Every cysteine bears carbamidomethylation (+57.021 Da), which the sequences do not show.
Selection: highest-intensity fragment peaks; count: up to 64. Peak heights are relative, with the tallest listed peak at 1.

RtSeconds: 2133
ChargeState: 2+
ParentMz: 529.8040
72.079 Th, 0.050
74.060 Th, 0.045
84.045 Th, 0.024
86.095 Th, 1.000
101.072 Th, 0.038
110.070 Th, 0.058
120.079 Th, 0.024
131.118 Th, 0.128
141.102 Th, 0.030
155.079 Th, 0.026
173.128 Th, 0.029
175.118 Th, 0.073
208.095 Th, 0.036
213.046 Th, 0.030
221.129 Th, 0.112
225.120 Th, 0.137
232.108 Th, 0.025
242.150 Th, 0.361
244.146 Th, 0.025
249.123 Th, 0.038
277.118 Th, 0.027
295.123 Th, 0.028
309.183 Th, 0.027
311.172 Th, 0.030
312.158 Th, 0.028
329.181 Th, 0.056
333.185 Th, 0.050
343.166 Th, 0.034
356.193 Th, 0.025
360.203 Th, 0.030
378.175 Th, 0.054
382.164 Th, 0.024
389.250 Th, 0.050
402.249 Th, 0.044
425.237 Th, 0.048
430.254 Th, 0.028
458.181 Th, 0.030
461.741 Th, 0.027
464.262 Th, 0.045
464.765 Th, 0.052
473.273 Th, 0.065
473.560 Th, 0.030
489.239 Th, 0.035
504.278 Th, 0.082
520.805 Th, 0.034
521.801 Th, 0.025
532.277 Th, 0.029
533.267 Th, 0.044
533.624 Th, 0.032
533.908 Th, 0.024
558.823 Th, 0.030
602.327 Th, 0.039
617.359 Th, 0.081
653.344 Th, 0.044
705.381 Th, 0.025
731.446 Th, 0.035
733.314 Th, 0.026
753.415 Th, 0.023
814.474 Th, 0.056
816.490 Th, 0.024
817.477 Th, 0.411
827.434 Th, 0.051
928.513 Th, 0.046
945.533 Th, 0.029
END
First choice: IQSLIDTLR, probability 0.90
Modified residues: none
Mass error: -18.6 ppm
Explained intensity: 65%
Backbone bonds with an ion: 7 of 8
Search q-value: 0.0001
From protein: ATP phosphoribosyltransferase (hisG, A0A7L9GGK3)
Precursor neutral mass: 1057.593 Da
Peak labels:
T immonium: 74.060
Q-NH3 immonium: 84.045
L/I immonium: 86.095
Q immonium: 101.072
y1: 175.118
b2-NH3: 225.120
b2: 242.150
y5++: 309.183
b3-H2O: 311.172
b3-NH3: 312.158
b3: 329.181
y3: 389.250
b4-NH3: 425.237
y8-H2O++: 464.262
y8-NH3++: 464.765
y8++: 473.273
y4: 504.278
prec-H2O++: 520.805
y5: 617.359
b6-NH3: 653.344
b7-H2O: 753.415
y7: 817.477
y8-NH3: 928.513
y8: 945.533

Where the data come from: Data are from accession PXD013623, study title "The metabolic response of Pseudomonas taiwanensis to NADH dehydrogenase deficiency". The sample is from Pseudomonas taiwanensis. The protease here was trypsin. Tandem mass spectra were obtained on 6550 iFunnel Q-TOF LC/MS.